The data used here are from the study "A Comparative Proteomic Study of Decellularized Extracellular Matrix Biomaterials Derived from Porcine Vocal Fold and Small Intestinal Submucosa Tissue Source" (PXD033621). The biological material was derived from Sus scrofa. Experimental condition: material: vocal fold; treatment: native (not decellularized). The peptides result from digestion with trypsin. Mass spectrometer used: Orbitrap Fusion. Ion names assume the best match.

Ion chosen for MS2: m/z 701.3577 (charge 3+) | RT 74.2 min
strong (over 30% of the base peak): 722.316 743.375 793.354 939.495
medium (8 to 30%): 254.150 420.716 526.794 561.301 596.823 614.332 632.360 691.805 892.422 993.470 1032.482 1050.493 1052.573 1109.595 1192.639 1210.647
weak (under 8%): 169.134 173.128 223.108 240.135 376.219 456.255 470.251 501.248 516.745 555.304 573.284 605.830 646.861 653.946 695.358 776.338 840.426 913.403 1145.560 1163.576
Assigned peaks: 223.108 a2, 376.219 y3, 420.716 b7²⁺, 470.251 b8²⁺, 501.248 b4, 516.745 y10-H2O²⁺, 526.794 b9²⁺, 555.304 b10²⁺, 561.301 y5, 573.284 y11-H2O²⁺, 596.823 b11-H2O²⁺, 605.830 b11²⁺, 614.332 b5, 695.358 p-H2O³⁺, 722.316 y6, 743.375 b6, 793.354 y7, 840.426 b7, 892.422 y8, 939.495 b8, 993.470 y9, 1032.482 y10-H2O, 1050.493 y10, 1052.573 b9, 1109.595 b10, 1145.560 y11-H2O, 1163.576 y11, 1192.639 b11-H2O, 1210.647 b11
Potential peptides:
  SYIHLEPVIGTVAC(+58.01)GQTQK [very strong]
Mods: carboxymethylation on C14; Calculated monoisotopic mass: 2101.0514 Da; Precursor error: -0.1 ppm; Precursor neutral mass: 2101.051 Da; Residues the ladder does not order: S1-H4, G15-Q16, T17-K19